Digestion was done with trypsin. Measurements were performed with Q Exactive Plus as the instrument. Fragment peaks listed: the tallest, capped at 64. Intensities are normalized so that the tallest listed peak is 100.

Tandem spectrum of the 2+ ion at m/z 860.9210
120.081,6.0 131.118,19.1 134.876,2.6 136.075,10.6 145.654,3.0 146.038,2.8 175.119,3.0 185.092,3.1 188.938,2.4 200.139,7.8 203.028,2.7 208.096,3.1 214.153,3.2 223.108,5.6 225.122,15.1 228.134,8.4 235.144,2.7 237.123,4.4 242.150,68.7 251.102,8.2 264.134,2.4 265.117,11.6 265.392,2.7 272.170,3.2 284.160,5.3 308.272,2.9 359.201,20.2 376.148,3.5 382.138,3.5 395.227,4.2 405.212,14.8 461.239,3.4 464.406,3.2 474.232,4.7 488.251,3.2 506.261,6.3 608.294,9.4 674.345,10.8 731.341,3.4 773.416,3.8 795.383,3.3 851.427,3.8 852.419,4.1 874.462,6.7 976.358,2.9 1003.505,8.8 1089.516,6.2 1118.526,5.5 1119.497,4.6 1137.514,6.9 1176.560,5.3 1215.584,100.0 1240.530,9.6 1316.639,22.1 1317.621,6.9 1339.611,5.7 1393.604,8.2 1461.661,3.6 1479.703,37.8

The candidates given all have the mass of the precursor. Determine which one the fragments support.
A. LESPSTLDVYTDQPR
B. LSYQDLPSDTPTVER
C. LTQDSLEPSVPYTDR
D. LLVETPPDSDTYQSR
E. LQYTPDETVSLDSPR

Answer: E, LQYTPDETVSLDSPR.

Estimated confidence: 99%
Assignments: 136.075 imm(Y); 175.119 y1; 185.092 int SP; 214.153 a2; 225.122 b2-NH3; 237.123 int YT-CO; 242.150 b2; 265.117 int YT; 272.170 y2; 359.201 y3; 405.212 b3; 474.232 y4; 488.251 b4-H2O; 506.261 b4; 608.294 y11 2+; 674.345 y6; 731.341 y13-H2O 2+; 773.416 y7; 795.383 y14-H2O 2+; 852.419 precursor-NH3 2+; 874.462 y8; 1003.505 y9; 1118.526 y10; 1215.584 y11; 1316.639 y12; 1479.703 y13